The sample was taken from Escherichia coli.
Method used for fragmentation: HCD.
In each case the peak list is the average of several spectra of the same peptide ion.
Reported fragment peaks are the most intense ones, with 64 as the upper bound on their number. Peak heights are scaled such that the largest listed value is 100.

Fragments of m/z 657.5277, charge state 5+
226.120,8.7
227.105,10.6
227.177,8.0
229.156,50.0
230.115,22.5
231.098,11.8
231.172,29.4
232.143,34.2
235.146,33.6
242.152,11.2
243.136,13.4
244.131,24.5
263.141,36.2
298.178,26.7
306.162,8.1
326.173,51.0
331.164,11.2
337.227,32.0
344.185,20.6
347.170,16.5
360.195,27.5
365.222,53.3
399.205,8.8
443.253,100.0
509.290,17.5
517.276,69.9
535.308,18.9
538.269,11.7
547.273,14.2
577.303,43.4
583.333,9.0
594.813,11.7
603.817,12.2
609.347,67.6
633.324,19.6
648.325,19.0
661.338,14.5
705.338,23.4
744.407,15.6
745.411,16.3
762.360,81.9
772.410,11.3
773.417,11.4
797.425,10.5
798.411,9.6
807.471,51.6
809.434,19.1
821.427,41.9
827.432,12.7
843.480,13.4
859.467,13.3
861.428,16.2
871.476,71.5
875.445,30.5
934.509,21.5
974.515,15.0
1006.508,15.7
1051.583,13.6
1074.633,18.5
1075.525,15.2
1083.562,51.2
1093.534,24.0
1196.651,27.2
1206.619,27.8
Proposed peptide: FLRTPEFDSLFSGDPIWATEVIGGMGLDGR
Certainty: probable, 90%
Other candidates: none in contention
PTMs: none
Molecular formula: C149H223N37O45S
Theoretical neutral mass: 3282.6019 Da
Protein: PFL-like enzyme TdcE (tdcE, P42632)
Order not shown by the fragments: F1-E6, F7-D8, F11-E20, G26-L27, G29-R30
Marked peaks: y2+ 232.143, y3+ 347.170, y5+ 517.276, y6+ 648.325, y7+ 705.338, y8+ 762.360, y9+ 875.445, y10+ 974.515, b6+ 744.407, b8+ 1006.508, b9+ 1093.534, b9++ 547.273, b10+ 1206.619, b10++ 603.817, y16-H2O++ 827.432, b9-H2O+ 1075.525, b9-H2O++ 538.269, b10-H2O++ 594.813, DPI internal 326.173, TEVI internal 443.253